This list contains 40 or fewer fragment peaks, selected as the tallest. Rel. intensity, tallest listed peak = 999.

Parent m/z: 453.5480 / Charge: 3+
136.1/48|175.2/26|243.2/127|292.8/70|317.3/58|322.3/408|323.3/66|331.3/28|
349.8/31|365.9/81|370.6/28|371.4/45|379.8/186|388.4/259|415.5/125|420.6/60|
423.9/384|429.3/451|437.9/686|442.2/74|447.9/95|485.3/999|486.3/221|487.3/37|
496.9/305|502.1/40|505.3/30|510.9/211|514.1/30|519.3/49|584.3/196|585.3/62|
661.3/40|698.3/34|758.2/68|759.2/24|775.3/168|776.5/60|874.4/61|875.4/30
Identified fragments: y1+ 175.2, y2+ 322.3, y3+ 485.3, y3++ 243.2, y4+ 584.3, y4++ 292.8, y5+ 698.3, y5++ 349.8, y9+++ 415.5, b4+ 514.1, b5+ 661.3, b5++ 331.3, b6+ 775.3, b6++ 388.4, b7+ 874.4, b7++ 437.9, b8++ 519.3, precursor-H2O+++ 447.9, imm Y 136.1, y3+ iso1 486.3, y4+ iso1 585.3, b7+ iso1 875.4
Match: DFHNFNVYFR (secure, 99%)
PTMs: none
Calculated mass: 1357.6204 Da
Precursor error: +1.3 ppm
Explained intensity: 63%
Cleavages seen: 7 of 9

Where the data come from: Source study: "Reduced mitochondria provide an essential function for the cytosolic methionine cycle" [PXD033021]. The specimen is from Paratrimastix pyriformis. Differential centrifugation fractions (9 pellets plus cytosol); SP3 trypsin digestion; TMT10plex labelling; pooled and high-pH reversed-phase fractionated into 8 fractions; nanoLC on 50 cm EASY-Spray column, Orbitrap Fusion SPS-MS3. Conditions of this sample: material: cells; tmt channels: differential centrifugation subcellular fractions (LOPIT). The protein sample was treated with trypsin for digestion. Instrument used: Orbitrap Fusion. Fragmentation used: CID. Fragment tolerance: 0.5 m/z.